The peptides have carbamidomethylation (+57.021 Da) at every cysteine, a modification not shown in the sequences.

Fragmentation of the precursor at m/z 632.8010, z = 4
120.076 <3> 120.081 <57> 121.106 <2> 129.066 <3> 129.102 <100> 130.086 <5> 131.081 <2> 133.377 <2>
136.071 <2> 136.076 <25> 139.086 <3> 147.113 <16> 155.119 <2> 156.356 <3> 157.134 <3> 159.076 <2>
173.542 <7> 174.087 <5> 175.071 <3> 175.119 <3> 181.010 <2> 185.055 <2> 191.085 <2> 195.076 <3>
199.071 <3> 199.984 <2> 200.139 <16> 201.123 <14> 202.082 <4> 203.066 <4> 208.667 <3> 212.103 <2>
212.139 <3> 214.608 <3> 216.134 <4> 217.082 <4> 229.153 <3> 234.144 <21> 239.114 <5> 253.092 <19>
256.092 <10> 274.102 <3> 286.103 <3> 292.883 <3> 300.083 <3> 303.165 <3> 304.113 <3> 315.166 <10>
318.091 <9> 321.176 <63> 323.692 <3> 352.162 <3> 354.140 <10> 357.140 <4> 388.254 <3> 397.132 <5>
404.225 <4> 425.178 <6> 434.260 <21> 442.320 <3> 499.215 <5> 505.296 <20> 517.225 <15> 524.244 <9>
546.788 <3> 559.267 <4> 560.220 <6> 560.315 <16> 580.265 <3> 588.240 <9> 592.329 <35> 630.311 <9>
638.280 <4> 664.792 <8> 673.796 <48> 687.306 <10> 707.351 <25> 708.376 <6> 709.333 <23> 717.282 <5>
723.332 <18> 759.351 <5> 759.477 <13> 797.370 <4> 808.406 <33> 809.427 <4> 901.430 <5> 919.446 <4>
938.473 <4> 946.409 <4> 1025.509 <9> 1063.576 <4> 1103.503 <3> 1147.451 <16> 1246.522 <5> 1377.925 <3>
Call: AKDSDLEYATHDVFQTDSAISSK (99%)
PTMs: none
Theoretical neutral mass: 2527.1714 Da
Mass error: +1.4 ppm
Matched intensity: 74%
Interpreted peaks: 120.08 -> imm(F); 129.10 -> y1-H2O; 130.09 -> y1-NH3; 131.08 -> int SA-CO; 136.08 -> imm(Y); 147.11 -> y1; 159.08 -> int SA; 175.07 -> int SS; 185.06 -> int DS-H2O; 199.07 -> int TD-H2O; 200.14 -> b2; 201.12 -> int IS; 203.07 -> int DS; 216.13 -> y2-H2O; 217.08 -> int TD; 234.14 -> y2; 239.11 -> int TH; 253.09 -> int HD; 256.09 -> int DSA-H2O; 274.10 -> int DSA; 286.10 -> int TDS-H2O; 300.08 -> int DSD-H2O; 303.17 -> y3-H2O; 304.11 -> int TDS; 315.17 -> b3; 318.09 -> int DSD; 321.18 -> y3; 352.16 -> int HDV; 354.14 -> int THD; 425.18 -> int ATHD; 434.26 -> y4; 499.22 -> b5-H2O; 505.30 -> y5; 517.23 -> b5; 592.33 -> y6; 630.31 -> b6; 664.79 -> b12-H2O(2+); 673.80 -> b12(2+); 707.35 -> y7; 709.33 -> y13-NH3(2+); 723.33 -> b13(2+); 759.35 -> b7; 808.41 -> y8

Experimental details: The proteins underwent trypsin digestion. Note that the instrument was Orbitrap Fusion.